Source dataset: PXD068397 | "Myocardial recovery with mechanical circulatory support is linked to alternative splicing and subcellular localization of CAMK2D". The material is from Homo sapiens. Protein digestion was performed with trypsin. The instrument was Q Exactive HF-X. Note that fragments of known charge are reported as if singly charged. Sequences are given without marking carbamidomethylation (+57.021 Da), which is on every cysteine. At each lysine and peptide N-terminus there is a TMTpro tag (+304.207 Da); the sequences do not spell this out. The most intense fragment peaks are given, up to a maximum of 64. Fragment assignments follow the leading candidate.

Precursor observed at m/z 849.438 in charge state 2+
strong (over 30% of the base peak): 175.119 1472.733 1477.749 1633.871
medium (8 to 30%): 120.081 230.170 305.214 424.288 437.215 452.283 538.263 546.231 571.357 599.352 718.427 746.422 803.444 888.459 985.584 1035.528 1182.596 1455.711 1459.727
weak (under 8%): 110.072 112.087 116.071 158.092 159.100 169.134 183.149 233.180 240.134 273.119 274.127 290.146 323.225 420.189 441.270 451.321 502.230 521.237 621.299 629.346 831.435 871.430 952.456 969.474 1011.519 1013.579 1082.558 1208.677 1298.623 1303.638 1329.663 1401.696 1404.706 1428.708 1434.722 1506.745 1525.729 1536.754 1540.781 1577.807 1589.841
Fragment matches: 175.119 y1; 452.283 b1; 803.444 b4; 1182.596 y10-CH4SO; 424.288 a1; 599.352 b2; 120.081 immonium F; 305.214 whole tag; 1035.528 y9-CH4SO; 746.422 b3; 888.459 y8-CH4SO; 437.215 y3; 985.584 a6; 571.357 a2; 538.263 y4; 718.427 a3; 521.237 y4-NH3; 1013.579 b6; 831.435 y7-CH4SO; 158.092 y1-NH3; 273.119 y2-NH3; 420.189 y3-NH3; 112.087 immonium R-NH3; 621.299 y5-CH4SO; 290.146 y2; 952.456 y8
Rank 1: FFFGPIM(ox)TFDR (0.98)
Mods: oxidation on M7; Formula: C76[13C]7H117N15[15N]2O19S; Monoisotopic mass: 1696.8608 Da; Explained intensity: 45%; Cleavages seen: 9 of 10; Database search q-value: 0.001; Species: Homo sapiens; Neutral mass: 1696.861 Da; Peptide ends: one end was not made by the enzyme; Order not shown by the fragments: P5-I6